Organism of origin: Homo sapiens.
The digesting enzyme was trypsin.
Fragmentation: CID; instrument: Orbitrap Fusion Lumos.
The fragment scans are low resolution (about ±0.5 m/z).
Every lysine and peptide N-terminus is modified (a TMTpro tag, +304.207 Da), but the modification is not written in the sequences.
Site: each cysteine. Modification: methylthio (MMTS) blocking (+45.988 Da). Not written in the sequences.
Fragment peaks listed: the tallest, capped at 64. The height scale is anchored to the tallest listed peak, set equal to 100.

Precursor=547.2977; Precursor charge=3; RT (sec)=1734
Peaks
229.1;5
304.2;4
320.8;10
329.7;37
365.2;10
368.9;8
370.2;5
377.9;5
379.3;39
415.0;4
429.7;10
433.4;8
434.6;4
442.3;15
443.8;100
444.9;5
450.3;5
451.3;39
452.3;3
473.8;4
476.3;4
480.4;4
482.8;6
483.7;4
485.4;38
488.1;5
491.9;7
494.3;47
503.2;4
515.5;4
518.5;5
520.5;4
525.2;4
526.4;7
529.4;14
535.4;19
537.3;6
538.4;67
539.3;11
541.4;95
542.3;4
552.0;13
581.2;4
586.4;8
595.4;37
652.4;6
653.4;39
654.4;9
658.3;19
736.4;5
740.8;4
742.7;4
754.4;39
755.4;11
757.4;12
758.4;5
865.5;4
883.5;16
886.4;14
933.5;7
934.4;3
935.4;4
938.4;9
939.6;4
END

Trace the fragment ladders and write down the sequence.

The neutral mass is 1638.871 Da for the 3+ precursor at m/z 547.2977.

y series (read from the C-terminus; start 19.018, water plus a proton):
y1 451.3: +432.3 = K(+304.21)
y2 538.4: +87.1 = S
y3 653.4: +115.0 = D
y4 754.4: +101.0 = T
y5 883.5: +129.1 = E
Remainder from the last y ion to MH+: 756.4 = an open gap

For the b series, read from the N-terminus and start from a proton (1.007):
b1 442.3: +441.3 = H with the terminal +304.21
b2 529.4: +87.1 = S
b3 658.3: +128.9 = E
b4 757.4: +99.1 = V
b5 886.4: +129.0 = E

The match is HSEVETDSK (calculated mass 1638.871 Da).

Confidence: firm
Peak labels: b3-H2O^2 = 320.8, b3^2 = 329.7, y4^2 = 377.9, b4^2 = 379.3, b1 = 442.3, b5^2 = 443.8, y1 = 451.3, y1 isotope = 452.3, b6-H2O^2 = 485.4, y6^2 = 491.9, b6^2 = 494.3, b2 = 529.4, y2 = 538.4, y2 isotope = 539.3, precursor-H2O^3 = 541.4, b7^2 = 552.0, b8-H2O^2 = 586.4, b8^2 = 595.4, y3 = 653.4, y3 isotope = 654.4, b3 = 658.3, y4-H2O = 736.4, y4 = 754.4, y4 isotope = 755.4, b4 = 757.4, b4 isotope = 758.4, y5 = 883.5, b5 = 886.4